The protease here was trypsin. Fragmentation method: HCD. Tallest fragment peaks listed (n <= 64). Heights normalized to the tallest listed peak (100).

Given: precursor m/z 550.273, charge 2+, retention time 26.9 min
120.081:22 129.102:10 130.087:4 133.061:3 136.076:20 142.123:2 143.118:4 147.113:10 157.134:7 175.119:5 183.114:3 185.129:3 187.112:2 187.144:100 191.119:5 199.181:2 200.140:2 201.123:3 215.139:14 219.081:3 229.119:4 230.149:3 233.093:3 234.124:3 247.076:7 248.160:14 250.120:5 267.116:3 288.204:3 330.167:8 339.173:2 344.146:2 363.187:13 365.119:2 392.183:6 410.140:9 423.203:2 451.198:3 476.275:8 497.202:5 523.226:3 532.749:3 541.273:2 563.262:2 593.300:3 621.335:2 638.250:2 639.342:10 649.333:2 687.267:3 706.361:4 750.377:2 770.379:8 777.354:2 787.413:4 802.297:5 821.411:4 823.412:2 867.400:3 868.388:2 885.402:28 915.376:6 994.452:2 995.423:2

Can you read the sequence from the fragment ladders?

Precursor: m/z 550.273; charge: 2+; neutral mass: 1098.531 Da.

From a start of water plus a proton (19.018), the y ions read from the C-terminal end:
y1 147.113: +128.095 = K
y2 248.160: +101.047 = T
y3 363.187: +115.027 = D
y4 476.275: +113.088 = L/I
y5 639.342: +163.067 = Y
y6 770.379: +131.037 = M
y7 885.402: +115.023 = D
What is left from the last y ion to MH+: 214.14 = a gap (could be L/I + T, in either order)

Starting from a proton (1.007), the b series reads from the N-terminus:
b2 215.139: +214.132 = a gap (could be L/I + T, in either order)
b3 330.167: +115.028 = D

The steps fix {214.132}DMYLDTK, where a mass stands for residues that they leave open. I and L are not distinguished.

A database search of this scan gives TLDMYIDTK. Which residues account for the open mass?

214.132 Da is TL, whose residues add up to 214.132.
Peptide mass: 1098.527 Da (calculated).

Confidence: very high
Interpreted peaks:
y1-H2O: 129.102
y1-NH3: 130.087
immonium Y: 136.076
y1: 147.113
a2: 187.144
int(LD-CO): 201.123
b2: 215.139
int(DM-CO): 219.081
int(LD): 229.119
y2-H2O: 230.149
int(DM): 247.076
y2: 248.160
b3: 330.167
y3: 363.187
int(YID): 392.183
int(DMY): 410.140
y4: 476.275
int(LDMY): 523.226
p-H2O^2: 541.273
y5-H2O: 621.335
y5: 639.342
y6: 770.379
y7-H2O: 867.400
y7-NH3: 868.388
y7: 885.402